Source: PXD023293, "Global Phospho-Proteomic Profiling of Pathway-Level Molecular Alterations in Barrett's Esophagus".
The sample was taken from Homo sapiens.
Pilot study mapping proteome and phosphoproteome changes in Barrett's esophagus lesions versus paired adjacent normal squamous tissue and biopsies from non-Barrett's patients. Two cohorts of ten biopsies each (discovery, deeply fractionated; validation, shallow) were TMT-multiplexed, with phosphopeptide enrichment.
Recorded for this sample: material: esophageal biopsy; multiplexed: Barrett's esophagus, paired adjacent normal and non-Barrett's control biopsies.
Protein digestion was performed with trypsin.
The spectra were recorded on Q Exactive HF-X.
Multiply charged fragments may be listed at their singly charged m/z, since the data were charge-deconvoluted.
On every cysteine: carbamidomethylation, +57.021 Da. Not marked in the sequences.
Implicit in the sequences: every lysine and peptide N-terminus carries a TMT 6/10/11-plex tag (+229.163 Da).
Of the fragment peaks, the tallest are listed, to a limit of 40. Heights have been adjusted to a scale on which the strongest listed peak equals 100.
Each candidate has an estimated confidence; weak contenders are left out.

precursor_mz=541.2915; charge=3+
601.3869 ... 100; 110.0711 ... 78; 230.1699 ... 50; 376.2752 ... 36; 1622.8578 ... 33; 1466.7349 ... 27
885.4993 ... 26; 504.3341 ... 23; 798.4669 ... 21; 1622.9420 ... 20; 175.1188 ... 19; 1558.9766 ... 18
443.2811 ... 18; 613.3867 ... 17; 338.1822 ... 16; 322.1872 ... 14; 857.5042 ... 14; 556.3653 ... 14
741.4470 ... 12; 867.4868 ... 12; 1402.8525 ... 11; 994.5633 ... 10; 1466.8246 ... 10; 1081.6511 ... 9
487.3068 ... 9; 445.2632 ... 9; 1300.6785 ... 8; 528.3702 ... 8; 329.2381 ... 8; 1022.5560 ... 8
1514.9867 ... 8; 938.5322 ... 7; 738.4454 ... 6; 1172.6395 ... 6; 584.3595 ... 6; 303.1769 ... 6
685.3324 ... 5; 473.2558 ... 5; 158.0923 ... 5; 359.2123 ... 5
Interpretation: ENPDKEEFR (confidence 90%)
PTMs: only the fixed ones
Elemental formula: C65[13C]8H114N16[15N]2O23
Theoretical neutral mass: 1620.8513 Da
Precursor error: +0.8 ppm
Share of listed intensity explained: 17%
Backbone bonds with an ion: 5 of 8
Source protein: Poly(A) polymerase alpha (PAPOLA, P51003)
Organism: Homo sapiens
Order not fixed by the main ion series: P3-D4, K5-E7
Peak annotations:
| m/z | ion |
|---|---|
| 158.0923 | y1-17 |
| 175.1188 | y1 |
| 230.1699 | whole tag |
| 322.1872 | y2 |
| 359.2123 | b1 |
| 445.2632 | a2 |
| 473.2558 | b2 |
| 685.3324 | b4 |
| 1300.6785 | b7 |